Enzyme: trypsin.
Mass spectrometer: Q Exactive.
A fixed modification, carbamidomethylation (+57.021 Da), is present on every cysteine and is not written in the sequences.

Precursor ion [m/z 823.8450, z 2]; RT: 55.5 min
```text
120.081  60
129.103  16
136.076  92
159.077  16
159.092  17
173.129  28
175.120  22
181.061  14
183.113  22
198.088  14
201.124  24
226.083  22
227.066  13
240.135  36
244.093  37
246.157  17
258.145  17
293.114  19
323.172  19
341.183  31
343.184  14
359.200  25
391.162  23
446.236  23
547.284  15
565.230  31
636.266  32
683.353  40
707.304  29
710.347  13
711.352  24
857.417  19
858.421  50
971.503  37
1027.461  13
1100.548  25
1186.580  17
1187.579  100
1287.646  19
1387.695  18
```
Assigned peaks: y4 at 565.230; y5 at 636.266; y6 at 707.304; b2 at 244.093; b3 at 391.162; y1-H2O at 129.103; y2-H2O at 258.145; b2-H2O at 226.083; b2-NH3 at 227.066; immonium F at 120.081; immonium Y at 136.076; immonium W at 159.092
Top candidate: QDFYEAWAACEEK - 90%
Mods: only the fixed ones
Elemental formula: C73H99N17O25S
Cleavages seen: 5 of 12
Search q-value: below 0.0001
Residues whose order the peaks leave open: Q1-D2, Y4-W7, C10-K13
Looks chimeric with: GTVTVSEIFYTSPSR, 2+, precursor 822.42. Ions: b2 at 159.077; y1 at 175.120; y4 at 446.236; y5 at 547.284; y6 at 710.347; y7 at 857.417; y10 at 1186.580